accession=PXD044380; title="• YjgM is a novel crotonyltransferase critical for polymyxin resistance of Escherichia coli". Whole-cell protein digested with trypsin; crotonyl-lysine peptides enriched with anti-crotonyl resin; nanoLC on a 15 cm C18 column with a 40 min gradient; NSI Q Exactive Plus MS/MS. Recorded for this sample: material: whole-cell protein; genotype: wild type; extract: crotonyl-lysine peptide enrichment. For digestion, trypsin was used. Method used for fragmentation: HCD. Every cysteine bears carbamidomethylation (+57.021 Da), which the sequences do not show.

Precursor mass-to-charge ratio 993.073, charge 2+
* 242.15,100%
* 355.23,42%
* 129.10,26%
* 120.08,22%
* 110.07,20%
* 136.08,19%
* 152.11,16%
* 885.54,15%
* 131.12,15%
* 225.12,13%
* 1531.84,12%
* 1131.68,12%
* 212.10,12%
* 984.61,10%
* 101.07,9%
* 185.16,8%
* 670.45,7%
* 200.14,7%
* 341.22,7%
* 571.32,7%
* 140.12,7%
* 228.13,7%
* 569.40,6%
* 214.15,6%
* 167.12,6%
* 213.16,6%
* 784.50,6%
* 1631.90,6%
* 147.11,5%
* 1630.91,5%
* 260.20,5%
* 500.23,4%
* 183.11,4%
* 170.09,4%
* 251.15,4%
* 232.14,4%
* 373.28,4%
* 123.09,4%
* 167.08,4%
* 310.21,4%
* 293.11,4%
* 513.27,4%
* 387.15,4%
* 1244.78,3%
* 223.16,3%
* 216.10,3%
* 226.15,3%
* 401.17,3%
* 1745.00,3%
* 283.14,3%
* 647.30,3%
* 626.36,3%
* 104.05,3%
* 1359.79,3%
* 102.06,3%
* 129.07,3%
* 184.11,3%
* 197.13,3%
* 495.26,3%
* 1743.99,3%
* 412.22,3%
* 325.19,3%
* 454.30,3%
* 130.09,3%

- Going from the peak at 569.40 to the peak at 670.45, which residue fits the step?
  The residue mass of threonine (T) is 101.05, which matches the gap of 101.05.

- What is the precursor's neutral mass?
  That works out to 1984.131 Da: (m/z − 1.00728) × 2.

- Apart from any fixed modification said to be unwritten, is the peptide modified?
  Yes, the peptide has crotonylation on K14.

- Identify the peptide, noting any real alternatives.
  IQLVGDDLFVTNTK(cr)ILK - 0.99

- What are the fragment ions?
  Imm-Q 101.07, Imm-F 120.08, y1-H2O 129.10, y1-NH3 130.09, y1 147.11, int. LV-CO 185.16, int. LV 213.16, a2 214.15, int. TN 216.10, b2-NH3 225.12, b2 242.15, y2 260.20, int. K(cr)I 310.21, int. QLV 341.22, b3 355.23, y3 373.28, int. VGDD 387.15, int. GDDL 401.17, int. NTK(cr) 412.22, b4 454.30, int. TNTK(cr) 513.27, y4 569.40, b6 626.36, y5 670.45, y6 784.50, y7 885.54, y8 984.61, y9 1131.68, y11 1359.79, y13 1531.84, y14 1630.91, y15 1743.99, y15 M+1 1745.00